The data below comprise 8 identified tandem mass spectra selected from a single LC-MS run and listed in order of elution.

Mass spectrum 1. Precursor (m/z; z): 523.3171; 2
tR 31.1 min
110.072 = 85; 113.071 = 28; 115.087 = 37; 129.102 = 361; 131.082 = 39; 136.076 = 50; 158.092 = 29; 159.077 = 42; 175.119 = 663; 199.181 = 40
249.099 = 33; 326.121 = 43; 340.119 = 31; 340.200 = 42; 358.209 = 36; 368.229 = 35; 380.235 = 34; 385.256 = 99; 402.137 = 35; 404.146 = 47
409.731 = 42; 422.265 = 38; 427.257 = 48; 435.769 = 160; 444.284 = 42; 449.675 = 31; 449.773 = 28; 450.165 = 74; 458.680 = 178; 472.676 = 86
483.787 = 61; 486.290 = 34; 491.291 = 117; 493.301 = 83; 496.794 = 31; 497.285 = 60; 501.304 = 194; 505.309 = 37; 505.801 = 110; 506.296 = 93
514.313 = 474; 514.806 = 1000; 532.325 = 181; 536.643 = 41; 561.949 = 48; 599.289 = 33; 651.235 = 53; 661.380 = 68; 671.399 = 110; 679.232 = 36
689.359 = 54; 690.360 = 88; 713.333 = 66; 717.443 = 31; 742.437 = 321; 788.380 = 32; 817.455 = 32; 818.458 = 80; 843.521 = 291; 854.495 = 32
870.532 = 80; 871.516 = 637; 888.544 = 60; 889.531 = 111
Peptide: GTKARFPLR
Confidence: 99%
Lower-ranked matches: none
Monoisotopic mass: 1044.6192 Da
Order not fixed by the main ion series: G1-T2, P7-L8
Peak annotations: 514.806 [precursor-NH3^2+]; 175.119 [y1]; 871.516 [b8]; 514.313 [b5]; 742.437 [y6-NH3]; 843.521 [a8]; 532.325 [y4]; 435.769 [y7-NH3^2+]; 671.399 [y5-NH3]; 385.256 [y3]; 870.532 [y7-NH3]; 661.380 [b6]; 497.285 [b5-NH3]; 427.257 [b8-H2O^2+]; 340.200 [b4-H2O]; 159.077 [b2]; 444.284 [y7^2+]; 131.082 [a2]; 358.209 [b4]; 368.229 [y3-NH3]; 486.290 [y8-NH3^2+]; 380.235 [y6^2+]; 854.495 [b8-NH3]; 158.092 [y1-NH3]

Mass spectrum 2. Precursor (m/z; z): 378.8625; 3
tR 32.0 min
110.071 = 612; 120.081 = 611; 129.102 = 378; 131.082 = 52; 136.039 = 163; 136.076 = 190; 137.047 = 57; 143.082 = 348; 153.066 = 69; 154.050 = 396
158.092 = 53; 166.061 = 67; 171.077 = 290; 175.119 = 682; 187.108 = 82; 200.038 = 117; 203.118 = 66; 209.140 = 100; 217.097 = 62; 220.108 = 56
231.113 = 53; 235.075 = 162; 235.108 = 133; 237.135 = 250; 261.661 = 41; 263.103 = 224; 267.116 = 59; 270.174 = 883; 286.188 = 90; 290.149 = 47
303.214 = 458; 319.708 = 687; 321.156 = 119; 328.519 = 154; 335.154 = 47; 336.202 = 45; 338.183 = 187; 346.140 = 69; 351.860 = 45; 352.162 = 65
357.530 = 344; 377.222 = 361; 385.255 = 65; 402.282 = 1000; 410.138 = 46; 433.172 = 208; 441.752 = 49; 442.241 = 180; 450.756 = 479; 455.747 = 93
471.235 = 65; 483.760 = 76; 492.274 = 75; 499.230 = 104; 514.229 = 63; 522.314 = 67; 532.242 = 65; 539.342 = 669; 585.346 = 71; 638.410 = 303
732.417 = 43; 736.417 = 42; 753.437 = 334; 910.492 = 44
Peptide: SM[Oxidation]FDVHVKR
Confidence: 99%
Lower-ranked matches: none
Monoisotopic mass: 1133.5652 Da
Order not fixed by the main ion series: S1-M2
Peak annotations: 402.282 [y3]; 270.174 [y4^2+]; 319.708 [y5^2+]; 175.119 [y1]; 539.342 [y4]; 110.071 [immonium H]; 120.081 [immonium F]; 450.756 [y7^2+]; 303.214 [y2]; 377.222 [y6^2+]; 357.530 [precursor-CH4SO^3+]; 753.437 [y6]; 638.410 [y5]; 171.077 [b2-CH4SO]; 237.135 [int VH]; 263.103 [int FD]; 433.172 [b4-CH4SO]; 442.241 [y7-NH3^2+]; 235.075 [b2]; 235.108 [int FD-CO]; 499.230 [int FDVH]; 209.140 [int VH-CO]; 286.188 [y2-NH3]; 522.314 [y4-NH3]; 352.162 [int DVH]; 385.255 [y3-NH3]; 532.242 [b5-CH4SO]; 158.092 [y1-NH3]; 441.752 [y7-H2O^2+]; 410.138 [int M[Oxidation]FD]; 336.202 [int VHV]; 736.417 [y6-NH3]; 261.661 [y4-NH3^2+]

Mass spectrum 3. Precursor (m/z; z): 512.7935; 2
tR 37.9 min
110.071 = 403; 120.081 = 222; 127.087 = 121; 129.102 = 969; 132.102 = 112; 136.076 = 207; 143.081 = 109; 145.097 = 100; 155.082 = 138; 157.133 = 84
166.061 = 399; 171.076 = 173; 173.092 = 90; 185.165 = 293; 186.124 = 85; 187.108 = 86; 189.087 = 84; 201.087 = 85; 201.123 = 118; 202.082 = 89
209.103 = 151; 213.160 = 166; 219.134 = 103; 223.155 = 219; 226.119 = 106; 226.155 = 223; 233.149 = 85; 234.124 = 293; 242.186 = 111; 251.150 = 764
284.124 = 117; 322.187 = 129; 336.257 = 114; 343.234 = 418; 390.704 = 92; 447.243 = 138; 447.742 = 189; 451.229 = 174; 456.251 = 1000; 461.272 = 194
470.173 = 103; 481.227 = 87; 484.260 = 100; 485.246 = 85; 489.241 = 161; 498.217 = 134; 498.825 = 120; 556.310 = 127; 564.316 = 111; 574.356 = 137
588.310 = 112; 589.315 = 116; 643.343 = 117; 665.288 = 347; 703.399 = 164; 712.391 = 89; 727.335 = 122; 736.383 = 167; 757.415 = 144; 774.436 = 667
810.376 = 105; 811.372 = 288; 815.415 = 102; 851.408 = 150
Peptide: IHAEIKNSL
Confidence: 99%
Lower-ranked matches: none
Monoisotopic mass: 1023.5713 Da
Order not fixed by the main ion series: K6-N7
Peak annotations: 456.251 [y8^2+]; 251.150 [b2]; 774.436 [y7]; 110.071 [immonium H]; 223.155 [a2]; 461.272 [y4]; 447.742 [y8-NH3^2+]; 451.229 [b4]; 703.399 [y6]; 757.415 [y7-NH3]; 447.243 [b8^2+]; 574.356 [y5]; 322.187 [b3]; 201.123 [y2-H2O]; 132.102 [y1]; 564.316 [b5]; 226.119 [b4^2+]; 219.134 [y2]

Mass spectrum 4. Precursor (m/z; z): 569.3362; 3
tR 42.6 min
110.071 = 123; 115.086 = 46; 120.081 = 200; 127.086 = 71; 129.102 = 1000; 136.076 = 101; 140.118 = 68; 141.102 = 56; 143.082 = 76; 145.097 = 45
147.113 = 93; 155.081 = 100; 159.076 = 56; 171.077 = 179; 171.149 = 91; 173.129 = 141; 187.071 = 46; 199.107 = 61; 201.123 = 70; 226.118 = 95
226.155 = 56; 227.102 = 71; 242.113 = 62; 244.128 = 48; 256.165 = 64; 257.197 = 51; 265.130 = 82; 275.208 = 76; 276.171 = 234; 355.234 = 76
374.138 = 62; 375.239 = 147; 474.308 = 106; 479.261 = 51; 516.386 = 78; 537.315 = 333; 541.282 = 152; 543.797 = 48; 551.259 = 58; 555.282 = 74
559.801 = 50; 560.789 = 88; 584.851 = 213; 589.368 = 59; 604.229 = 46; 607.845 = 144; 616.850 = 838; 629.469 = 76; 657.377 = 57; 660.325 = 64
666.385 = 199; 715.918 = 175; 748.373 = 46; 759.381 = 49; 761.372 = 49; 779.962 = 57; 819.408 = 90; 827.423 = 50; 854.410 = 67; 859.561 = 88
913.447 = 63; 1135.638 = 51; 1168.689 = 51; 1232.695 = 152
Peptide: FKVVPEM[Oxidation]TEILKKK
Confidence: 99%
Lower-ranked matches: none
Monoisotopic mass: 1704.9848 Da
Order not fixed by the main ion series: E6-M7, T8-E9, L11-K12
Peak annotations: 129.102 [y1-H2O]; 616.850 [y10^2+]; 276.171 [b2]; 584.851 [y10-CH4SO^2+]; 120.081 [immonium F]; 666.385 [y11^2+]; 715.918 [y12^2+]; 1232.695 [y10]; 375.239 [b3]; 607.845 [y10-H2O^2+]; 474.308 [b4]; 147.113 [y1]; 859.561 [y7]; 516.386 [y4]; 275.208 [y2]; 629.469 [y5]; 374.138 [int PEM[Oxidation]]; 657.377 [y11-H2O^2+]; 779.962 [y13^2+]; 1168.689 [y10-CH4SO]; 257.197 [y2-H2O]; 1135.638 [y9]; 604.229 [int PEM[Oxidation]TE]

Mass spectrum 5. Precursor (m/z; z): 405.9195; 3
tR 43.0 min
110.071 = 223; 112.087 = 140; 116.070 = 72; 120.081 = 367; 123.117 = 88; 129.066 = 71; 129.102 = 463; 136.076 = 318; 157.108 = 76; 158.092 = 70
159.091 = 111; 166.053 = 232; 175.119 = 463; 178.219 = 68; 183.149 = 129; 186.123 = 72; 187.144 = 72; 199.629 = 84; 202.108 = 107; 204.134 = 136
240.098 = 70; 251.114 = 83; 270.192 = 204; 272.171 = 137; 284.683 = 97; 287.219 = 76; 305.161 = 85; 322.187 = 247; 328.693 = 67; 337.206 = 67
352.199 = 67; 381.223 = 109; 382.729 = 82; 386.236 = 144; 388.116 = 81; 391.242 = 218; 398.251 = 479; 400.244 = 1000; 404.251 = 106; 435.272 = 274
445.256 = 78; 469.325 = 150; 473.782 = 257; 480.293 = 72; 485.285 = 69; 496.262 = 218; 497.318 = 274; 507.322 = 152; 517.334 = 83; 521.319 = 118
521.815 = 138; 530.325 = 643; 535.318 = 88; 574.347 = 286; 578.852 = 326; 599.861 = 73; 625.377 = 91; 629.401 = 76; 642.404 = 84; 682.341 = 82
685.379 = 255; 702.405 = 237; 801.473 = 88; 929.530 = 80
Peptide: RLQVQRIFR
Confidence: 99%
Lower-ranked matches: none
Monoisotopic mass: 1214.7360 Da
Order not fixed by the main ion series: none
Peak annotations: 400.244 [precursor-NH3^3+]; 530.325 [y8^2+]; 398.251 [b3]; 175.119 [y1]; 120.081 [immonium F]; 574.347 [y4-NH3]; 435.272 [y3]; 497.318 [b4]; 473.782 [y7^2+]; 322.187 [y2]; 702.405 [y5-NH3]; 391.242 [b6^2+]; 270.192 [b2]; 469.325 [a4]; 112.087 [immonium R-NH3]; 521.815 [y8-NH3^2+]; 521.319 [b8^2+]; 381.223 [b3-NH3]; 625.377 [b5]; 801.473 [y6-NH3]; 305.161 [y2-NH3]; 199.629 [b3^2+]; 382.729 [b6-NH3^2+]; 929.530 [y7-NH3]; 157.108 [y1-H2O]; 480.293 [b4-NH3]; 158.092 [y1-NH3]

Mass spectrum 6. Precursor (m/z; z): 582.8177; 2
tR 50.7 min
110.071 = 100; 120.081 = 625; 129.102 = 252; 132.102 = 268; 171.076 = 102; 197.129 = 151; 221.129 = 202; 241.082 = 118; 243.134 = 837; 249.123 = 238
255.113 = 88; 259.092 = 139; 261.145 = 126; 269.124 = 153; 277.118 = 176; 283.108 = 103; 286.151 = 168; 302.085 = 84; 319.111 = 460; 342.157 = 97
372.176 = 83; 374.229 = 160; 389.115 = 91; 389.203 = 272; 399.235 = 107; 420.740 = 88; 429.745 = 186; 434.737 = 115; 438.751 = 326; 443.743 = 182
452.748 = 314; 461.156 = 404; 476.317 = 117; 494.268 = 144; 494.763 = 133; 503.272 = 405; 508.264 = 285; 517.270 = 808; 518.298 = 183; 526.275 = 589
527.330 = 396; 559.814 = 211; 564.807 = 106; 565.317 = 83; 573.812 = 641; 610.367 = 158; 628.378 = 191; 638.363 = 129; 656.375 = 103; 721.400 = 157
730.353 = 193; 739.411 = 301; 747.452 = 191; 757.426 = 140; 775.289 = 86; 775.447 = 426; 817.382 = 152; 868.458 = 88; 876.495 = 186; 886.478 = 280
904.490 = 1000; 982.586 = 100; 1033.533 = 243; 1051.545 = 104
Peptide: ERIKTFEEL
Confidence: 99%
Lower-ranked matches: none
Monoisotopic mass: 1163.6186 Da
Order not fixed by the main ion series: none
Peak annotations: 904.490 [b7]; 243.134 [y2-H2O]; 517.270 [b8^2+]; 573.812 [precursor-H2O^2+]; 120.081 [immonium F]; 775.447 [b6]; 527.330 [b4]; 452.748 [b7^2+]; 508.264 [b8-H2O^2+]; 886.478 [b7-H2O]; 132.102 [y1]; 1033.533 [b8]; 249.123 [int TF]; 221.129 [int TF-CO]; 747.452 [a6]; 628.378 [b5]; 876.495 [a7]; 518.298 [y8^2+]; 443.743 [b7-H2O^2+]; 277.118 [int FE]; 286.151 [b2]; 610.367 [b5-H2O]; 269.124 [b2-NH3]; 259.092 [int EE]; 261.145 [y2]; 241.082 [int EE-H2O]; 399.235 [b3]; 372.176 [y3-H2O]

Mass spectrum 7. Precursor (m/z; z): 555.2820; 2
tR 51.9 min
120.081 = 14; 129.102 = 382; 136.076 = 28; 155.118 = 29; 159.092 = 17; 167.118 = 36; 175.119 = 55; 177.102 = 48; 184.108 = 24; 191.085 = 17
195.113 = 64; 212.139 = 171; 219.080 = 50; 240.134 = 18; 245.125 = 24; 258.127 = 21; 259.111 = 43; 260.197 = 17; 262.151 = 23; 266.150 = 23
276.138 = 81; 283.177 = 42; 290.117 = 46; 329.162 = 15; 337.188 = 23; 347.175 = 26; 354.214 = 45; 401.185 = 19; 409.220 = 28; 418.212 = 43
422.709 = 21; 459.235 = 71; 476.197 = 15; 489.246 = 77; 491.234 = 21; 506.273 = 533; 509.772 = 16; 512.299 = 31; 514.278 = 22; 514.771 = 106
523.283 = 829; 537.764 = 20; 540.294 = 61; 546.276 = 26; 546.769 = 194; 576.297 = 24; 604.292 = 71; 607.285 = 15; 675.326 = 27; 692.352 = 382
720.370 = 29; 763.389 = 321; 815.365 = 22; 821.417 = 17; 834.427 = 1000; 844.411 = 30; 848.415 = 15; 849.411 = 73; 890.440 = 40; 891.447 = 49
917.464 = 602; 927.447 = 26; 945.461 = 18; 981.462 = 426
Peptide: KM[Oxidation]AAWPFSR
Confidence: 99%
Lower-ranked matches: none
Monoisotopic mass: 1108.5488 Da
Order not fixed by the main ion series: none
Peak annotations: 834.427 [y7]; 523.283 [precursor-CH4SO^2+]; 917.464 [y8-CH4SO]; 506.273 [y4]; 981.462 [y8]; 692.352 [y5]; 763.389 [y6]; 546.769 [precursor-NH3^2+]; 212.139 [b2-CH4SO]; 276.138 [b2]; 489.246 [y4-NH3]; 459.235 [y8-CH4SO^2+]; 604.292 [b5]; 540.294 [b5-CH4SO]; 175.119 [y1]; 219.080 [int M[Oxidation]A]; 290.117 [int M[Oxidation]AA]; 354.214 [b4-CH4SO]; 259.111 [b2-NH3]; 418.212 [b4]; 283.177 [b3-CH4SO]; 409.220 [y3]; 675.326 [y5-NH3]; 347.175 [b3]; 546.276 [precursor-H2O^2+]; 576.297 [a5]; 245.125 [y2-NH3]; 262.151 [y2]; 258.127 [b2-H2O]; 491.234 [y8^2+]; 401.185 [b4-NH3]; 159.092 [immonium W]; 191.085 [int M[Oxidation]A-CO]; 848.415 [b7]; 329.162 [b3-H2O]; 476.197 [int M[Oxidation]AAW]; 120.081 [immonium F]

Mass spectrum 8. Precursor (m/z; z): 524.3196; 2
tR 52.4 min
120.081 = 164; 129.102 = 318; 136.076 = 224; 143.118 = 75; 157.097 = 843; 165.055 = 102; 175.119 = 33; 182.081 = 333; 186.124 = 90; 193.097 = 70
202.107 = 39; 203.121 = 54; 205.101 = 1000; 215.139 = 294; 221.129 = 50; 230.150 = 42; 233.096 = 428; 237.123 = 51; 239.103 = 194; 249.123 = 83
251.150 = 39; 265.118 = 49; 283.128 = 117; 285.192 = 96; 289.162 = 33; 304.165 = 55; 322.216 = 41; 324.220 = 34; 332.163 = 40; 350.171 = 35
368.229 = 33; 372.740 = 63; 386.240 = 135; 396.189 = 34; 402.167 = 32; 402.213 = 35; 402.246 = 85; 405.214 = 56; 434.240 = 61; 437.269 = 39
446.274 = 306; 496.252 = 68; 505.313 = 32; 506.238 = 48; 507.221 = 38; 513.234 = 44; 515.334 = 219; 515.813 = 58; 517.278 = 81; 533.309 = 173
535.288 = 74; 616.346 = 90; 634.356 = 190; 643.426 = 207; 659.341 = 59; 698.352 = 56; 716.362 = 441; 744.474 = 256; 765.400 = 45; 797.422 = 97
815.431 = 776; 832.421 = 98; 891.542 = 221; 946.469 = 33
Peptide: GVFTKLINR
Confidence: 99%
Lower-ranked matches: none
Monoisotopic mass: 1046.6237 Da
Order not fixed by the main ion series: G1-V2
Peak annotations: 157.097 [b2]; 129.102 [a2]; 446.274 [y7^2+]; 744.474 [y6]; 891.542 [y7]; 515.334 [y4]; 643.426 [y5]; 533.309 [b5]; 120.081 [immonium F]; 402.246 [y3]; 372.740 [y6^2+]; 405.214 [b4]; 304.165 [b3]; 322.216 [y5^2+]; 289.162 [y2]; 175.119 [y1]; 505.313 [a5]
Likely co-fragmented peptide: TMVGKTFTY (2+, m/z 524.26): 182.081 [y1]; 233.096 [b2]; 283.128 [y2]; 332.163 [b3]; 517.278 [b5]; 659.341 [y5]; 716.362 [y6]; 765.400 [b7]; 815.431 [y7]; 946.469 [y8]

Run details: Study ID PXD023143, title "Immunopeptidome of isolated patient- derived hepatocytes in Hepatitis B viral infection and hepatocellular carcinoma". Material from Homo sapiens was analysed. Sample details: extract: HLA-I bound peptides (immunoprecipitation). No protease was added before measurement. Precursors were fragmented using HCD; instrument: Orbitrap Fusion Lumos.